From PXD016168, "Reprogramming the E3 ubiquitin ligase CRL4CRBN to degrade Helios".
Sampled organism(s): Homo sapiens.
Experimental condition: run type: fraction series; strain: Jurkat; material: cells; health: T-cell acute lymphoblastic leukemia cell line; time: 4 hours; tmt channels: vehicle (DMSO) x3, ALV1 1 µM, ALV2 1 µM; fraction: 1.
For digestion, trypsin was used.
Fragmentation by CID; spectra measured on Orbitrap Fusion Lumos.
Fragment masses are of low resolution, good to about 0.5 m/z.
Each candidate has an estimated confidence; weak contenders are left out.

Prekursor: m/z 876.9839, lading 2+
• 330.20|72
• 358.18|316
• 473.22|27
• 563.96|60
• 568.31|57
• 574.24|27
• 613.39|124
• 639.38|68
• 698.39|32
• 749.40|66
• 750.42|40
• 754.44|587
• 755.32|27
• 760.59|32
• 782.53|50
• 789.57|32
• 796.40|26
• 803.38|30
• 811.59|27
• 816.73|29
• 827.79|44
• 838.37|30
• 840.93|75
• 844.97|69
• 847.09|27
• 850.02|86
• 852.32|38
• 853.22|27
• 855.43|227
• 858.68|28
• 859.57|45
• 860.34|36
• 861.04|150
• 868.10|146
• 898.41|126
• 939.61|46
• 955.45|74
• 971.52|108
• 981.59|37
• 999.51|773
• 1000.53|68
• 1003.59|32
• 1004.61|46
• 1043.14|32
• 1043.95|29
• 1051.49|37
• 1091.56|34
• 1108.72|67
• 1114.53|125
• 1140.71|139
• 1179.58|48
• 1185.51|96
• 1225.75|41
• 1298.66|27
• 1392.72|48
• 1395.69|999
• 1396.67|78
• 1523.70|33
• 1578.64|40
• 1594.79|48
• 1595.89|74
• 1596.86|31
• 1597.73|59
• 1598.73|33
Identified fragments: [(574.24, "y5"), (898.41, "y8"), (999.51, "y9"), (1114.53, "y10"), (1185.51, "y11"), (1298.66, "y12"), (1395.69, "y13"), (698.39, "y13²⁺"), (358.18, "b1"), (568.31, "b3"), (639.38, "b4"), (754.44, "b5"), (855.43, "b6"), (1051.49, "b8"), (1179.58, "b9"), (1392.72, "b12"), (838.37, "b6-NH3"), (330.20, "a1"), (868.10, "precursor-H2O²⁺"), (755.32, "b5 M+1"), (1000.53, "y9 M+1"), (1396.67, "y13 M+1")]
Candidates, best first:
#1 [TMT6plex]-QPLADTPVQGGVWR 0.99
Mods: a TMT 6/10/11-plex tag on the N-terminus | Monoisotopic mass: 1751.9522 Da | Mass error: +0.6 ppm | Share of listed intensity explained: 65% | Bond coverage: 9 of 13 | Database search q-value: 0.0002 | Order not shown by the fragments: P7-V8, G10-V12, W13-R14